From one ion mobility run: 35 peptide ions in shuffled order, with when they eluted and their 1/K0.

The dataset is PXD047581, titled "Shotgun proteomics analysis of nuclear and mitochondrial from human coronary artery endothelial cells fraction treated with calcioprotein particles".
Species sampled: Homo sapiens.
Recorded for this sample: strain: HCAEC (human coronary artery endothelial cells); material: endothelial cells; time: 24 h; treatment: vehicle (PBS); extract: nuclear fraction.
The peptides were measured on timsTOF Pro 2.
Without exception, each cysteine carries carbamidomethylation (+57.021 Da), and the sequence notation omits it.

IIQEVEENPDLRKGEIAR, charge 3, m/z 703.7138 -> 1/K0 0.902, RT 19.9 min
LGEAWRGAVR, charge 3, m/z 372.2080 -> 1/K0 0.727, RT 14.9 min
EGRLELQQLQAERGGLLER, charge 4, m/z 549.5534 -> 1/K0 0.851, RT 28.3 min
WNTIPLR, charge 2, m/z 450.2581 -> 1/K0 0.779, RT 25.3 min
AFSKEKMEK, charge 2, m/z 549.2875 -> 1/K0 0.900, RT 7.1 min
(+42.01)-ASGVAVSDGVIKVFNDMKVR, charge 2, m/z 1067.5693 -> 1/K0 1.369, RT 46.0 min
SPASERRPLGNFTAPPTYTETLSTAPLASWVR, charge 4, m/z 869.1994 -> 1/K0 1.078, RT 44.5 min
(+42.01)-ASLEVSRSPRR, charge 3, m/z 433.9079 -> 1/K0 0.750, RT 11.3 min
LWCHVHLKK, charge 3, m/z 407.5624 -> 1/K0 0.697, RT 9.3 min
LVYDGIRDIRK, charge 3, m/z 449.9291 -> 1/K0 0.743, RT 17.0 min
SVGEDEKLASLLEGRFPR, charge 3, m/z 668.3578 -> 1/K0 0.927, RT 38.1 min
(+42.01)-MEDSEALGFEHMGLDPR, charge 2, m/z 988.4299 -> 1/K0 1.205, RT 43.8 min
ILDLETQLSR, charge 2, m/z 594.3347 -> 1/K0 0.915, RT 31.9 min
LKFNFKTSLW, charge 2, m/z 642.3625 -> 1/K0 0.965, RT 39.4 min
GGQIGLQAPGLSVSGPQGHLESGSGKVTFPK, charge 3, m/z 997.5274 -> 1/K0 1.087, RT 34.0 min
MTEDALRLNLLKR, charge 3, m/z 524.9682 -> 1/K0 0.810, RT 27.6 min
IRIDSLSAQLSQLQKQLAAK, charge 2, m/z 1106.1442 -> 1/K0 1.292, RT 43.8 min
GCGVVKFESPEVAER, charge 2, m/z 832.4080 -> 1/K0 1.038, RT 20.7 min
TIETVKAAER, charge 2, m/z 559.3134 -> 1/K0 0.929, RT 8.8 min
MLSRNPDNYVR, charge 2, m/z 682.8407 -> 1/K0 0.990, RT 13.3 min
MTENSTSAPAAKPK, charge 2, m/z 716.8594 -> 1/K0 1.034, RT 7.8 min
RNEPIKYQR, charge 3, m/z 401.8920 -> 1/K0 0.764, RT 7.6 min
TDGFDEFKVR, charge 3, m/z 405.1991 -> 1/K0 0.747, RT 22.3 min
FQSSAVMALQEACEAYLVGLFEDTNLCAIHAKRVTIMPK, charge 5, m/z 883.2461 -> 1/K0 1.079, RT 51.7 min
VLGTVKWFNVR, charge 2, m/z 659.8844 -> 1/K0 1.000, RT 31.9 min
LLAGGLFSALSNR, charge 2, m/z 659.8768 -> 1/K0 0.970, RT 44.4 min
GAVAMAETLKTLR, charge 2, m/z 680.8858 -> 1/K0 1.027, RT 25.4 min
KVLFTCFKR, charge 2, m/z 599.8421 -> 1/K0 0.944, RT 14.4 min
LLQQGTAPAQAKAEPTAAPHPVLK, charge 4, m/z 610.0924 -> 1/K0 0.913, RT 19.3 min
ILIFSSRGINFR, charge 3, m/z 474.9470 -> 1/K0 0.760, RT 37.1 min
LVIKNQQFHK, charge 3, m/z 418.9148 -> 1/K0 0.732, RT 9.6 min
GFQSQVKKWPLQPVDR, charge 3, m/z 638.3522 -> 1/K0 0.863, RT 23.6 min
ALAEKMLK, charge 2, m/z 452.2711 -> 1/K0 0.824, RT 11.4 min
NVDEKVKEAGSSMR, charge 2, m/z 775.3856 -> 1/K0 1.020, RT 9.8 min
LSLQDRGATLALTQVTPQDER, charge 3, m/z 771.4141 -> 1/K0 0.917, RT 33.1 min